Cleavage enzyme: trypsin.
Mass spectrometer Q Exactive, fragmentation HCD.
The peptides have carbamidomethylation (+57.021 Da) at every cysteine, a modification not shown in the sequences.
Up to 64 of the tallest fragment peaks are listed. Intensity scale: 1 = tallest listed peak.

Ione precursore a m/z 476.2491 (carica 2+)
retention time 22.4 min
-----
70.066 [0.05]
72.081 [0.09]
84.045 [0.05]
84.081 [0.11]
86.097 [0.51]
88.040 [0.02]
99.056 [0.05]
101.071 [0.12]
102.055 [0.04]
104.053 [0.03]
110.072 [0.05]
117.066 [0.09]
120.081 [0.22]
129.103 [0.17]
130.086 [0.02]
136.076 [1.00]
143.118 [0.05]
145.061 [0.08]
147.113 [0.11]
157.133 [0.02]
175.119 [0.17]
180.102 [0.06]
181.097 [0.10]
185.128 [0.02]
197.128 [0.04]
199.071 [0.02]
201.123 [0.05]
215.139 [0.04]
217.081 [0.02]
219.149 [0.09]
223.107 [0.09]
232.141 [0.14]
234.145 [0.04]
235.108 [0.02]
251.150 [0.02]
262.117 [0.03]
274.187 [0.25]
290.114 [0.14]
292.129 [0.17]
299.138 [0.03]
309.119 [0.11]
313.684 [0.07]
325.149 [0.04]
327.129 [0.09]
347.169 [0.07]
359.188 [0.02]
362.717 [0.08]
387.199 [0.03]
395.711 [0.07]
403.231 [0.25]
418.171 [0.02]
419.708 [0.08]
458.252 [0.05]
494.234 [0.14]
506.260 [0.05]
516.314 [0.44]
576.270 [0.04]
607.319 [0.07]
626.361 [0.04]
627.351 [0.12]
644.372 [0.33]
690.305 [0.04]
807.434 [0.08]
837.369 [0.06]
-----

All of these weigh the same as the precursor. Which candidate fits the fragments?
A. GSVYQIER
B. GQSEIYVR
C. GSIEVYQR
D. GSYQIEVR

It's D: GSYQIEVR. Matched ions (b and y): 3 for A, 2 for B, 3 for C and 7 for D.

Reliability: 99%
Identified fragments:
72.081: imm. V
84.045: imm. E-H2O
86.097: imm. L/I
101.071: imm. Q
102.055: imm. E
117.066: a2
136.076: imm. Y
145.061: b2
175.119: y1
274.187: y2
290.114: b3-H2O
292.129: YQ internal
313.684: y5-H2O++
395.711: y6-NH3++
403.231: y3
418.171: b4-H2O
516.314: y4
626.361: y5-H2O
627.351: y5-NH3
644.372: y5
807.434: y6